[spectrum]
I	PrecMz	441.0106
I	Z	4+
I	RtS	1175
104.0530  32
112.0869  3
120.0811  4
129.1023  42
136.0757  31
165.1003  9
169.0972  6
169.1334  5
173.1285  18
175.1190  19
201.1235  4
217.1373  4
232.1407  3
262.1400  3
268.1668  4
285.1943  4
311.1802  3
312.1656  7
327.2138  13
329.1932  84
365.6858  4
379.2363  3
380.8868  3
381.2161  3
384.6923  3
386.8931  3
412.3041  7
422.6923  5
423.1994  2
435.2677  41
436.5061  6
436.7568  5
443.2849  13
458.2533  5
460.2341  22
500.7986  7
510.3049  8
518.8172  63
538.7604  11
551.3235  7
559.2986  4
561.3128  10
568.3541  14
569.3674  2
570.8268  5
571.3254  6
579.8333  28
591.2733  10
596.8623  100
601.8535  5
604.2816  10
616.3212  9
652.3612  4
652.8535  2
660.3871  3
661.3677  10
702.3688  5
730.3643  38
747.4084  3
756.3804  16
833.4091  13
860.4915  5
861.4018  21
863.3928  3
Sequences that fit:
1. RVALYGTDKLIAERR [secure]
Modifications: none
Formula: C77H133N25O22
Mass error: +4.3 ppm
Share of listed intensity explained: 21%
Bond coverage: 8 of 14
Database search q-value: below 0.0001
Protein: Formate acetyltransferase (Amuc_1543, B2ULH7)
Organism: Akkermansia muciniphila
Neutral mass: 1760.013 Da
Peaks accounted for: {"175.1190": "y(1)", "379.2363": "y(6) 2+", "443.2849": "y(7) 2+", "500.7986": "y(8) 2+", "551.3235": "y(9) 2+", "579.8333": "y(10) 2+", "386.8931": "y(10) 3+", "661.3677": "y(11) 2+", "327.2138": "b(3)", "660.3871": "b(6)", "381.2161": "b(7) 2+", "570.8268": "y(10)-H2O 2+", "571.3254": "y(10)-NH3 2+", "652.3612": "y(11)-H2O 2+", "652.8535": "y(11)-NH3 2+", "120.0811": "b(2)-NH3 2+", "436.5061": "p-H2O 4+", "436.7568": "p-NH3 4+", "112.0869": "Imm-R-NH3", "136.0757": "Imm-Y"}
Probably co-isolated: RPGFTGNMMPGR [z=3] - y(2) 232.1407, b(3) 311.1802, y(3) 329.1932, b(4) 458.2533, y(4) 460.2341, b(5) 559.2986, y(5) 591.2733, b(6) 616.3212, b(7) 730.3643, b(8) 861.4018

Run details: Taxon: Akkermansia muciniphila ATCC BAA-835. Sample details: strain: MucT (ATCC BAA-835); material: cells; medium: basal medium; treatment: vehicle control; time: 12 h. For digestion, trypsin was used. Spectra from Orbitrap Exploris 480, fragmentation method HCD.